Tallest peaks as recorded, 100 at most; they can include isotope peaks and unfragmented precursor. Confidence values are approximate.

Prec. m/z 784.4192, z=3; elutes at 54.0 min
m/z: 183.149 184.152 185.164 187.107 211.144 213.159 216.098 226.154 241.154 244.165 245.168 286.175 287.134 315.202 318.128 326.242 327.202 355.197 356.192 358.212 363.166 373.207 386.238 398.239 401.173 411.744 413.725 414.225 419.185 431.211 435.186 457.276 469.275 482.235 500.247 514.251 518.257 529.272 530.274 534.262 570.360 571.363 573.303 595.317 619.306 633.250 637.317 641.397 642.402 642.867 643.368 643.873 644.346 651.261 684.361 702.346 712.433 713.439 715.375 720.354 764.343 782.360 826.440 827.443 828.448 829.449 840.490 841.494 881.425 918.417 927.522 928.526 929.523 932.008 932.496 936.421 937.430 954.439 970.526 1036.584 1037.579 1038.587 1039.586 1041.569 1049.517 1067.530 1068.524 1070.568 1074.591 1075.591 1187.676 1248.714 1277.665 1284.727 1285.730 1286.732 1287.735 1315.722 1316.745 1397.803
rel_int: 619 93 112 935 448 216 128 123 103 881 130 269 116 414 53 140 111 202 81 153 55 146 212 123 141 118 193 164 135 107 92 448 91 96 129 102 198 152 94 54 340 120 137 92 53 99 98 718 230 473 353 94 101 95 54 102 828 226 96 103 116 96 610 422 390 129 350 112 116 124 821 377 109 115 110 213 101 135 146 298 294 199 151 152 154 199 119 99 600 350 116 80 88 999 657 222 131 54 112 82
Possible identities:
- SVVSYTTSELPLFSQAAIAAAPK | 99%
Molecular formula: C107H171N25O34 | Monoisotopic mass: 2350.2420 Da | Precursor error: -2.7 ppm | Bond coverage: 17 of 22 | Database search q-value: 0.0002 | Neutral mass: 2350.236 Da
Identified fragments:
183.149: internal LP-CO
184.152: internal LP-CO isotope
187.107: b2
211.144: internal LP
216.098: internal SQ
226.154: y2-H2O
244.165: y2
245.168: y2 isotope
286.175: b3
287.134: internal SQA
315.202: y3
318.128: internal TSE
327.202: internal AAIA
355.197: b4-H2O
358.212: internal PLF
363.166: internal FSQ
373.207: b4
386.238: y4
431.211: internal TSEL
457.276: y5
518.257: b5-H2O
570.360: y6
571.363: y6 isotope
573.303: internal PLFSQ
619.306: b6-H2O
637.317: b6
641.397: y7
642.402: y7 isotope
642.867: y13++
643.368: y13++ isotope
643.873: y13++ 2nd isotope
712.433: y8
713.439: y8 isotope
720.354: b7-H2O
840.490: y9
841.494: y9 isotope
927.522: y10
928.526: y10 isotope
929.523: y10 2nd isotope
936.421: b9-H2O
937.430: b9-H2O isotope
954.439: b9
1049.517: b10-H2O
1067.530: b10
1074.591: y11
1075.591: y11 isotope
1187.676: y12
1277.665: b12
1284.727: y13
1285.730: y13 isotope
1286.732: y13 2nd isotope
1287.735: y13 3rd isotope
1397.803: y14

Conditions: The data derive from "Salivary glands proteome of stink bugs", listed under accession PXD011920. Sample conditions: material: salivary glands (mature females); extract: soluble protein, trypsin digest. Digestion: trypsin. The mass spectrometer was Q Exactive Plus.